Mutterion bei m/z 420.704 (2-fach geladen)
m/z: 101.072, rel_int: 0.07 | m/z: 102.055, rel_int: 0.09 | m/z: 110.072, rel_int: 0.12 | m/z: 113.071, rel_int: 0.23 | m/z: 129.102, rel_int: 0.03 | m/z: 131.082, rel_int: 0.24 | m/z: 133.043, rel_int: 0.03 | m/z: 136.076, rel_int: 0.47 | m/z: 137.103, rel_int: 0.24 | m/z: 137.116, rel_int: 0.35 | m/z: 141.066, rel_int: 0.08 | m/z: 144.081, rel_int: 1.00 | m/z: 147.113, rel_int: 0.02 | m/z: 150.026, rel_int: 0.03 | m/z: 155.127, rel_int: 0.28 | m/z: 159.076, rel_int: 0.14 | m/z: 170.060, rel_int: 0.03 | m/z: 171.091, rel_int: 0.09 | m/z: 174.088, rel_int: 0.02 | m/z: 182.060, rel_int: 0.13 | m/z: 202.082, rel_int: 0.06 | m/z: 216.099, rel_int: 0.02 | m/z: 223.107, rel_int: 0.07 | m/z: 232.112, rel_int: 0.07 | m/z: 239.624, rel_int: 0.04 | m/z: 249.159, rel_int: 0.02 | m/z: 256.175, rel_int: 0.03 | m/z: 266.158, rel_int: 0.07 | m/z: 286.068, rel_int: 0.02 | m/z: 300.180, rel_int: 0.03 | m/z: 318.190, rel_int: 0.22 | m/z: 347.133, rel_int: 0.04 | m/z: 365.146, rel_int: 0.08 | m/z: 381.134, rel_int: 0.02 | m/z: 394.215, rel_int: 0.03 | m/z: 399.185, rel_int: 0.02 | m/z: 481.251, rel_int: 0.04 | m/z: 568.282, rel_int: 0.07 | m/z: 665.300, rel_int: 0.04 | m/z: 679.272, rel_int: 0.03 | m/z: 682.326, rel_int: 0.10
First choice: GTNSYYK(+8) (confidence 99%)
Formula: C31[13C]6H53N7[15N]2O13 | Monoisotopic mass: 839.3905 Da | Intensity explained: 45% | Backbone bonds with an ion: 5 of 6 | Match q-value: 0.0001 | Protein match: Poly [ADP-ribose] polymerase 1 (PARP1, P09874) | Residues: 565-571 | Observed mass: 839.393 Da | Order not fixed by the main ion series: G1-T2
Interpreted peaks: a2 at 131.08, imm. Y at 136.08, y1-H2O at 137.12, b2-H2O at 141.07, y1 at 155.13, b2 at 159.08, y2-H2O at 300.18, y2 at 318.19, int(NSY-H2O) at 347.13, int(NSY) at 365.15, y3 at 481.25, y4 at 568.28, y5-NH3 at 665.30, y5 at 682.33

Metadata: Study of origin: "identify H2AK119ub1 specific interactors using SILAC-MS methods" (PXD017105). Taxonomy: Homo sapiens. Sample conditions: strain: HEK293T; material: nuclear extract pull-down; extract: mononucleosome pull-down, in-gel digest; bait: H2AK119ub1 mononucleosome and unmodified H2A mononucleosome mixed. The proteins were cleaved with trypsin. Spectra were acquired by HCD fragmentation; the instrument was Q Exactive.